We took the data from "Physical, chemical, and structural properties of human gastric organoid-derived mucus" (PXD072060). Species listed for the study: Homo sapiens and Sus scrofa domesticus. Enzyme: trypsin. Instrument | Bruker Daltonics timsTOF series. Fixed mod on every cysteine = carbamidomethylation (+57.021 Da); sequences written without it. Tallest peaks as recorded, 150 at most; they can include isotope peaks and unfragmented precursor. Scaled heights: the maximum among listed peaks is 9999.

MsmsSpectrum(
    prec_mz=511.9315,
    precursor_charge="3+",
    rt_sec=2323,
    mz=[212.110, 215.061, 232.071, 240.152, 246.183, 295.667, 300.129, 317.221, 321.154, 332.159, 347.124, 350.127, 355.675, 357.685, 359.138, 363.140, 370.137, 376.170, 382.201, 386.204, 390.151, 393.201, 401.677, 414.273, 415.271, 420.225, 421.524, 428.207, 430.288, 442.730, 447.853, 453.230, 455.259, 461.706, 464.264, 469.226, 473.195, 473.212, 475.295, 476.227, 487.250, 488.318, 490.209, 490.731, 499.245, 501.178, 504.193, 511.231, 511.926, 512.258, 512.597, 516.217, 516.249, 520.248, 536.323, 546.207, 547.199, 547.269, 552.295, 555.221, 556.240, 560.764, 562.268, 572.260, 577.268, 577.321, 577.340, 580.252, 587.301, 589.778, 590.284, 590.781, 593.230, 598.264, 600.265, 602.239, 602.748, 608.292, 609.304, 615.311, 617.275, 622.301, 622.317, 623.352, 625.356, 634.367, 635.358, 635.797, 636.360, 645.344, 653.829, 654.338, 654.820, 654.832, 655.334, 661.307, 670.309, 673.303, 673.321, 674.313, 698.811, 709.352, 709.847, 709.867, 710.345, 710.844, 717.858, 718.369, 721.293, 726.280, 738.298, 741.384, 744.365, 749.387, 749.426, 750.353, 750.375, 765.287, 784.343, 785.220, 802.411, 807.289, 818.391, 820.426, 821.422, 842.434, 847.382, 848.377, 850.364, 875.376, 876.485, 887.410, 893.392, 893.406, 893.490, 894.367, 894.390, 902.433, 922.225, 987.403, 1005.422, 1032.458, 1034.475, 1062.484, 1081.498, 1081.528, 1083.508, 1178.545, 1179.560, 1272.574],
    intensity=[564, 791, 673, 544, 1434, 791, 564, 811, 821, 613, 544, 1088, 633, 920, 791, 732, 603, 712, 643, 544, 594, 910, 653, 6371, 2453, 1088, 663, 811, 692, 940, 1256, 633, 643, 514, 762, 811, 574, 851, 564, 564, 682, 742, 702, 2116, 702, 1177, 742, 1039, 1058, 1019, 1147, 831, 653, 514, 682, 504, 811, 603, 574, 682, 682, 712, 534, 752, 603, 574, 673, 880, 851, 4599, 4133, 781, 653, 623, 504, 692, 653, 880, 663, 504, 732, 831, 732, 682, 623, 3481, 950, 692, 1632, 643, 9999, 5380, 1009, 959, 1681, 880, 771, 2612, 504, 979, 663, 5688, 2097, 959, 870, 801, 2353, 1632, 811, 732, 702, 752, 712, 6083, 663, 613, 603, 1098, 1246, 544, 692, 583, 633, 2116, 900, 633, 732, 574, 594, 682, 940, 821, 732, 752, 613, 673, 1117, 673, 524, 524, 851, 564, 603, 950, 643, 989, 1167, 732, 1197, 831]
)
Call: VQKPTCAN(deam)GYPAVK - confident, 99%
Formula: C67H108N18O21S
Monoisotopic mass: 1532.7657 Da
Precursor error: +4.5 ppm
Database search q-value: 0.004
Precursor neutral mass: 1532.773 Da
Order not shown by the fragments: V13-K14
Explained peaks: y12^2 at 653.829 | y4 at 414.273 | y7 at 749.387 | y13-17^2 at 709.352 | y11^2 at 589.778 | y11^2 isotope at 590.284 | y6 at 634.367 | y13^2 at 717.858 | y9^2 at 490.731 | y8 at 820.426 | y2 at 246.183 | b6^2 at 357.685 | b7^2 at 393.201 | y8 isotope at 821.422 | y3 at 317.221 | int. PTC at 359.138 | y11^2 2nd isotope at 590.781 | y11 at 1178.545 | b10^2 at 560.764 | b12-18^2 at 635.797 | b5-18 at 536.323 | y5 at 577.340 | y10 at 1081.498 | int. YPA at 332.159